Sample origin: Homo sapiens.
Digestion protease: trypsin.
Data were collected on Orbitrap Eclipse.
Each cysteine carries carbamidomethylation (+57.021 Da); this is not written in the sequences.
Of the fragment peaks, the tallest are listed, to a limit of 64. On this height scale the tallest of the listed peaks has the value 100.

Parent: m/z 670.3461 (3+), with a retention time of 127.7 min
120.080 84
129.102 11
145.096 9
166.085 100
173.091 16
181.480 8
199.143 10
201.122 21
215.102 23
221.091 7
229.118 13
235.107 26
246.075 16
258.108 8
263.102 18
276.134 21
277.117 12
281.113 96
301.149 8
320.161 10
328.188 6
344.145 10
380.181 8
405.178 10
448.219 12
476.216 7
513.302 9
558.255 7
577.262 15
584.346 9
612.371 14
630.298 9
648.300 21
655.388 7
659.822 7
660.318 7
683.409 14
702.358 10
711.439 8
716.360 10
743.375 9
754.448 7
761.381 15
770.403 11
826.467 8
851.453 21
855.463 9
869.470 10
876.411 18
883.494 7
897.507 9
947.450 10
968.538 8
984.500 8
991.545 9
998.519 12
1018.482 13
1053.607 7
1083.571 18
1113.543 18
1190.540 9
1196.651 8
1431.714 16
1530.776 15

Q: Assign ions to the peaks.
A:
- 166.085: y1 +F
- 281.113: y2 +D
- 380.181: y3 +V
- 991.545: y9
- 173.091: b2 +TA
- 320.161: b3 +F
- 448.219: b4 +Q
- 577.262: b5 +E
- 648.300: b6 +A
- 761.381: b7 +L
- 876.411: b8 +D
- 947.450: b9 +A
- 1018.482: b10 +A
- 1190.540: b12 +GD
- 659.822: b13^2+ +K
- 1431.714: b14 +L
- 716.360: b14^2+
- 1530.776: b15 +V
- 263.102: y2-H2O
- 743.375: b7-H2O
- 145.096: a2
- 199.143: internal-VV
- 201.122: internal-LD-CO
- 215.102: internal-VD
- 229.118: internal-LD
- 258.108: internal-QE
- 276.134: internal-FQ
- 301.149: internal-GDK
- 405.178: internal-FQE
- 476.216: internal-AFQE
- 120.080: imm(F)
- 660.318: b13^2+ M+1

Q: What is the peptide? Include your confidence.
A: TAFQEALDAAGDKLVVVDF
Match confidence: high, 99%

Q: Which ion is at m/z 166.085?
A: The peak at m/z 166.085 comes from y1, that is, the last residue (F), charge 1+.

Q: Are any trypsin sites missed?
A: 1 missed, following K13.